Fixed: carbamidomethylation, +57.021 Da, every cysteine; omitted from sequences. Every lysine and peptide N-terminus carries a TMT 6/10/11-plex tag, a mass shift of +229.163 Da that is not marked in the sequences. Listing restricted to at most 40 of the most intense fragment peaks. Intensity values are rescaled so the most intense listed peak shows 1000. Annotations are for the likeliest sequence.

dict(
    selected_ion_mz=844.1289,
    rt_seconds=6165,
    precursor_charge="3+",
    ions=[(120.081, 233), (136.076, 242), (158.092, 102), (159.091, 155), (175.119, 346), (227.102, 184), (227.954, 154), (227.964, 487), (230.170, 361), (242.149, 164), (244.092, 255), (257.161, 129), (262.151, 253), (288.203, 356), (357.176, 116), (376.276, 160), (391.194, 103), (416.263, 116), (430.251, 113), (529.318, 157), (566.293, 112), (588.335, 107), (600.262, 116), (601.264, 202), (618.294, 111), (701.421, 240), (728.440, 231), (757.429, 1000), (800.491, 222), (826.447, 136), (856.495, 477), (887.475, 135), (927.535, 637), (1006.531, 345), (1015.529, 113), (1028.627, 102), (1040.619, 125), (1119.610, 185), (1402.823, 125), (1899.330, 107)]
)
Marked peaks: 136.076 (imm. Y), 158.092 (y1-NH3), 175.119 (y1), 230.170 (intact tag), 242.149 (int. LQ), 244.092 (int. QD), 288.203 (y2), 357.176 (int. LQD), 416.263 (y3), 430.251 (b2), 529.318 (b3), 728.440 (y6), 757.429 (b5), 826.447 (y7-NH3), 856.495 (b6), 887.475 (y15^2), 927.535 (b7), 1006.531 (y8), 1040.619 (b8), 1119.610 (y9)
Putative peptide: AEVLDVALQDQIYDQLAQLR (0.99)
Modifications: only the fixed ones
Precursor error: +0.3 ppm
Bond coverage: 12 of 19
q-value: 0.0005
Protein match: Inositol-3-phosphate synthase (Inos, O97477)
Neutral mass: 2529.365 Da
Residues whose order the peaks leave open: A1-E2, L4-D5, Q9-Q11, Y13-D14, Q15-A17

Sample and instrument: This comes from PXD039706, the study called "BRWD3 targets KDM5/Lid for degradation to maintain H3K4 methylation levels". Biological source: Drosophila melanogaster. Sample details: material: embryos; time: 18-24 h after egg laying; extract: anti-HA immunoprecipitation; mixed conditions: BRWD3-HA IP and Oregon-R control IP, 3 replicates each. Proteins were subjected to digestion with trypsin. The spectra come from Orbitrap Fusion, and fragmentation was by HCD.